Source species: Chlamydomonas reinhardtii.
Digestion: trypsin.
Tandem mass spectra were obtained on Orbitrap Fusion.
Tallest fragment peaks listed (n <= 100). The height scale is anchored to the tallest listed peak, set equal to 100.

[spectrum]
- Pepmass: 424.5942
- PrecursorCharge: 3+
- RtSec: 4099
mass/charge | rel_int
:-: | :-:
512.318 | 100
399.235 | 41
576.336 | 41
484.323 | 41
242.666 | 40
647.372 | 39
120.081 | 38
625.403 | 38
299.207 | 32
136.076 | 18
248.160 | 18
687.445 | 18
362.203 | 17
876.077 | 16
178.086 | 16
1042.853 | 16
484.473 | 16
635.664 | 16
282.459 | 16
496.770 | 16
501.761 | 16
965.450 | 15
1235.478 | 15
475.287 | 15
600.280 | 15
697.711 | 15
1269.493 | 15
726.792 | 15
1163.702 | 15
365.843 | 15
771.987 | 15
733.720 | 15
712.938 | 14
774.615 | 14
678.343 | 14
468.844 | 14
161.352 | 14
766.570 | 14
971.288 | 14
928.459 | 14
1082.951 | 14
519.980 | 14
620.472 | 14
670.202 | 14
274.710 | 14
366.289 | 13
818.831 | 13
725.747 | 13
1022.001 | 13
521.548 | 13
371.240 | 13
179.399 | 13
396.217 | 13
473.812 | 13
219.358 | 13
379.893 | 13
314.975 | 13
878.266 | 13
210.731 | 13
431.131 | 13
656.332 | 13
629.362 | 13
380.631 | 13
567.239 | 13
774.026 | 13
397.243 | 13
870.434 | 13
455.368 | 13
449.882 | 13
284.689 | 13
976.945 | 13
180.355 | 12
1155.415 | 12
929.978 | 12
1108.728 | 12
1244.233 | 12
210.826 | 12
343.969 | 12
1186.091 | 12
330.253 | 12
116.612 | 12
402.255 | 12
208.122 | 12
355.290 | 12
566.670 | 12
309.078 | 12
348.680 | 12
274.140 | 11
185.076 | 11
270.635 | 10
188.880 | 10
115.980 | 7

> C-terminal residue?
It is lysine (K).

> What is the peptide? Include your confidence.
LRELIATLNTK
Posterior probability: 99%
Also possible: -

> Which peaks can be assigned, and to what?
248.160 y2; 362.203 y3; 371.240 a3; 399.235 b3; 475.287 y4; 484.323 a4; 512.318 b4; 576.336 y5; 625.403 b5; 629.362 y6-H2O; 647.372 y6

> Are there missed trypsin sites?
No cut occurred after R2, so the count is 1.

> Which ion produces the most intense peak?
The peak at m/z 512.318 is the ion b4, which here means the first 4 residues (LREL), charge 1+.